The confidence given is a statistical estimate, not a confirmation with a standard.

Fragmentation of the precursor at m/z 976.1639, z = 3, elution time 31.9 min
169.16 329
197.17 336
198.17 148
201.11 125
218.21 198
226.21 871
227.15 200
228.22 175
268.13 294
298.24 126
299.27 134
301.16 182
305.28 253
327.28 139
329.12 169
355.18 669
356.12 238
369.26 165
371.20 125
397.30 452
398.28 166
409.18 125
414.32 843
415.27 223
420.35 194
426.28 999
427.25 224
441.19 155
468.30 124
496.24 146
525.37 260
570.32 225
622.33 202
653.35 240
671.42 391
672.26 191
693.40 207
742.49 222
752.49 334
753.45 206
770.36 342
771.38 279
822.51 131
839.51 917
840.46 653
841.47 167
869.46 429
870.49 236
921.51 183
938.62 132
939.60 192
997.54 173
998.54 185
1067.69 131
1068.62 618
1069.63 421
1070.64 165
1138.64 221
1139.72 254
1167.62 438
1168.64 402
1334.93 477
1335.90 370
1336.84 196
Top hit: SESHETVVQAVPQEAPVAEVPAEQPVAK (high)
Modifications: none | Calculated monoisotopic mass: 2925.4720 Da | Share of listed intensity explained: 50% | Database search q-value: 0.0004 | Species: Apis mellifera | Peptide ends: one end was not made by the enzyme | Order not fixed by the main ion series: S1-H4, T6-V7, P12-A15, P16-V17, E23-Q24, P25-V26, A27-K28
Assigned peaks: y2 = 218.21; y4 = 414.32; y6 = 671.42; y7 = 742.49; y8 = 839.51; y8(2+) = 420.35; y9 = 938.62; y10 = 1067.69; y11 = 1138.64; y13 = 1334.93; b4 = 441.19; b5 = 570.32; b7 = 770.36; b8 = 869.46; b9 = 997.54; b10 = 1068.62; b11 = 1167.62; y3-H2O = 299.27; y4-NH3 = 397.30; y5-NH3 = 525.37; y8-NH3 = 822.51; b6-H2O or y6-H2O = 653.35; y4-NH3+i = 398.28; y4+i = 415.27; y6+i = 672.26; b8+i = 870.49; b10+i = 1069.63; b11+i = 1168.64; y13+i = 1335.90

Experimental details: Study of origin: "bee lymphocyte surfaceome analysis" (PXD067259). The sample comes from Apis mellifera. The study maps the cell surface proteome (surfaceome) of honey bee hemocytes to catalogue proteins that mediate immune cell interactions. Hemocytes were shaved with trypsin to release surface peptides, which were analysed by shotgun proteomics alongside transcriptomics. Peptides were generated by digestion with trypsin. Fragmentation was carried out by HCD, with Orbitrap Exploris 240 as the instrument. The fragment scans are low resolution (about ±0.5 m/z).